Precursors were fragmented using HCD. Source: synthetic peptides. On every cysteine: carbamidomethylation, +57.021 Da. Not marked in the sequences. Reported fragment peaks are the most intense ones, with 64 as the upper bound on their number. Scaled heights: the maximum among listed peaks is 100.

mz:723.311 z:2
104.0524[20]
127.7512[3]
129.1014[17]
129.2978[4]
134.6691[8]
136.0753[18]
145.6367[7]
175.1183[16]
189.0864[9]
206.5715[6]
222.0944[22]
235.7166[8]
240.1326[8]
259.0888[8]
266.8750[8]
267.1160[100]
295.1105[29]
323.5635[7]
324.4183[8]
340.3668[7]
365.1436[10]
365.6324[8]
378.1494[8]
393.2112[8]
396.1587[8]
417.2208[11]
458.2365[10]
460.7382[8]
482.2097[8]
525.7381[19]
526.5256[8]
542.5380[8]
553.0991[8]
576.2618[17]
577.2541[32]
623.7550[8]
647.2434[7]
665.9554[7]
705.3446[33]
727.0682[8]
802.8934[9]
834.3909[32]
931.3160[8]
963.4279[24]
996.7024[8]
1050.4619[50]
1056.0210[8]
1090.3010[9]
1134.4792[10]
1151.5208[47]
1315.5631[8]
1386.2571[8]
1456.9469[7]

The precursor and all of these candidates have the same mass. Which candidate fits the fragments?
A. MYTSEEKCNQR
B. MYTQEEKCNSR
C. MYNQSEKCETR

A. Tally of matched b and y ions: 13 for A, 7 for B and 4 for C.

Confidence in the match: 99%
Fragment matches:
175.12 → y1
417.22 → y3
577.25 → y4
705.34 → y5
834.39 → y6
963.43 → y7
482.21 → y7^2
1050.46 → y8
525.74 → y8^2
1151.52 → y9
576.26 → y9^2
295.11 → b2
396.16 → b3
1134.48 → y9-NH3
378.15 → b3-H2O
267.12 → a2
189.09 → int(TS)
104.05 → imm. M
136.08 → imm. Y